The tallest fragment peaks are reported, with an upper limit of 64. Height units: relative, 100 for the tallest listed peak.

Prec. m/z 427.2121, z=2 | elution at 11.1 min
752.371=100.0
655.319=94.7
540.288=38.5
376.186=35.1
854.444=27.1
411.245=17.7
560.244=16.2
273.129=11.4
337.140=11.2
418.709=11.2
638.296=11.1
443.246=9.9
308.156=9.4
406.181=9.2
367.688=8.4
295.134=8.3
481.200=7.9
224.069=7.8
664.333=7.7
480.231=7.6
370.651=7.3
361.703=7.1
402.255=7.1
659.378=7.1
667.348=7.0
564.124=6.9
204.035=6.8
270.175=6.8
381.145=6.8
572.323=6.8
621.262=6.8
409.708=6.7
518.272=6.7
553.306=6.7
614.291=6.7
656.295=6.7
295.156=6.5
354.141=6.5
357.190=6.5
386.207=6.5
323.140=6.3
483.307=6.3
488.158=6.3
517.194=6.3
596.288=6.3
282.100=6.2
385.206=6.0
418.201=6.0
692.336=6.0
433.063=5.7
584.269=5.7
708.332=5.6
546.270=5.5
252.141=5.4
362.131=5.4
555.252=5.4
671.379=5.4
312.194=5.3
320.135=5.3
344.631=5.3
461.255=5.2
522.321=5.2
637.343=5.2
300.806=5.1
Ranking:
* TPDEVHR (0.99)
Calculated monoisotopic mass: 852.4090 Da | Mass error: +0.8 ppm | Protein: DUF885 domain-containing protein (CCNA_02093, A0A0H3C9R8) | Position in protein: 308-314 | Protein's organism: Caulobacter vibrioides | Observed mass: 852.410 Da | Order not fixed by the main ion series: V5-R7
What each peak is: 295.156 [y2-NH3], 367.688 [y6-H2O^2], 411.245 [y3], 418.201 [prec-H2O^2], 540.288 [y4], 638.296 [y5-NH3], 655.319 [y5], 752.371 [y6]

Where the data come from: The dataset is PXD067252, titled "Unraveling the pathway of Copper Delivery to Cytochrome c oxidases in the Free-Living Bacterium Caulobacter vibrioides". Derived from Caulobacter vibrioides NA1000. Experimental condition: strain: NA1000; material: whole cells. The peptides result from digestion with trypsin. Instrument = timsTOF Pro.